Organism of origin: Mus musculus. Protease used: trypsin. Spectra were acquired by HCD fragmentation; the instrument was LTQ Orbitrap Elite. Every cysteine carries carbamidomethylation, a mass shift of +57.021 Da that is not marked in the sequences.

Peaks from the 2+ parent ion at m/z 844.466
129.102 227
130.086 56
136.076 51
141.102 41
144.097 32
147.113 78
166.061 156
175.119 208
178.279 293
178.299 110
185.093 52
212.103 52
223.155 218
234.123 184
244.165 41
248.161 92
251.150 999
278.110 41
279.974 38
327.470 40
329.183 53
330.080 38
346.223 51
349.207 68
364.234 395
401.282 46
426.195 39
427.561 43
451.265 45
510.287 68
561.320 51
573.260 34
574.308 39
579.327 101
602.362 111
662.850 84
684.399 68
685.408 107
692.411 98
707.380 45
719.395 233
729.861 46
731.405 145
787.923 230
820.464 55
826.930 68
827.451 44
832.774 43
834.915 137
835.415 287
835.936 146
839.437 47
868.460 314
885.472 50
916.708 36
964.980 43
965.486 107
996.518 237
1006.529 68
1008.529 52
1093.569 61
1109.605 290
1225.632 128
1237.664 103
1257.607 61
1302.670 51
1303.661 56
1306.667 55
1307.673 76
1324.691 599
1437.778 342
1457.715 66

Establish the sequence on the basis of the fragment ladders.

Precursor: m/z 844.466; charge: 2+; neutral mass: 1686.917 Da.

y series, read from the C-terminus, starting from water plus a proton (19.018):
y1 175.119: +156.101 = R
y3 401.282: +226.163 = maybe L/I + L/I
y5 602.362: +201.080 = a mass that would fit N + S
y6 731.405: +129.043 = E
y7 868.460: +137.055 = H
y8 996.518: +128.058 = Q
y9 1109.605: +113.087 = L/I
y10 1237.664: +128.059 = Q
y11 1324.691: +87.027 = S
y12 1437.778: +113.087 = L/I
From the last y ion to the whole peptide (MH+): 250.15 = a mass that would fit H + L/I

The b ions, taken from the N-terminus, build up from a proton (1.007):
b2 251.150: +250.143 = a mass that would fit H + L/I
b3 364.234: +113.084 = L/I
b4 451.265: +87.031 = S
b5 579.327: +128.062 = Q
b6 692.411: +113.084 = L/I
b7 820.464: +128.053 = Q

These singly charged ions give only part of the sequence: <gap 250.143>LSQLQHE<gap 201.080><gap 226.163>R. Leu and Ile weigh the same, so both are written L.

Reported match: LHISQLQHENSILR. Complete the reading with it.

250.143: LH, 250.143 by calculation
201.080: NS, 201.075 by calculation
226.163: IL, 226.168 by calculation
Peptide mass: 1686.917 Da (calculated).

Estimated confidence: secure, 99%
Fragment ions: 251.150 -> b2, 1324.691 -> y11, 364.234 -> b3, 1437.778 -> y12, 868.460 -> y7, 1109.605 -> y9, 996.518 -> y8, 719.395 -> y12(2+), 787.923 -> y13(2+), 223.155 -> a2, 175.119 -> y1, 731.405 -> y6, 602.362 -> y5, 1237.664 -> y10, 579.327 -> b5, 692.411 -> b6, 662.850 -> y11(2+), 1307.673 -> y11-NH3, 820.464 -> b7, 329.183 -> internal ISQ, 561.320 -> b5-H2O, 346.223 -> b3-H2O, 401.282 -> y3, 451.265 -> b4